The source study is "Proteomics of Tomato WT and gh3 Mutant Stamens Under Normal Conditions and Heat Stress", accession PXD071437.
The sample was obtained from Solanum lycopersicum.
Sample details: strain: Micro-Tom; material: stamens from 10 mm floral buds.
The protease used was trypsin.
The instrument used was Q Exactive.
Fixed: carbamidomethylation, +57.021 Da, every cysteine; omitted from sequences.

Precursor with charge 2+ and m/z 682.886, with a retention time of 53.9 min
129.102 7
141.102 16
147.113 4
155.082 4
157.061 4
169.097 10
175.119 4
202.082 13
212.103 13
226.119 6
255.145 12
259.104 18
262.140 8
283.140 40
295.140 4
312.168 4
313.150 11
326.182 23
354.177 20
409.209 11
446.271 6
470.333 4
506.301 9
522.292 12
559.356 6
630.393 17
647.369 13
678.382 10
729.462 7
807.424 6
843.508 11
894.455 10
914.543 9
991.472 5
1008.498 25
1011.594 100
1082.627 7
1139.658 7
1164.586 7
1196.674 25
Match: APGGAPANVAIAVTR
Confidence: confident, 99%
Modified residues: none
Elemental formula: C59H101N19O18
Theoretical neutral mass: 1363.7572 Da
Intensity explained: 69%
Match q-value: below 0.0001
Protein's organism: Solanum lycopersicum
Ions assigned:
mz,ion
141.102,a2
155.082,internal PG
169.097,b2
175.119,y1
212.103,internal PGG
226.119,b3
255.145,a4
283.140,b4
326.182,a5
354.177,b5
446.271,y4
506.301,y10++
559.356,y5
630.393,y6
647.369,y14++
729.462,y7
843.508,y8
914.543,y9
1011.594,y10
1082.627,y11
1139.658,y12
1196.674,y13
Probable second peptide in the scan: SNGVNSEGVLFDK, 2+, precursor 683.34. Ions: y1 147.113, b2 202.082, b3 259.104, y2 262.140, y3 409.209, y4 522.292, y6 678.382, y7 807.424, y8 894.455, y9 1008.498, y11 1164.586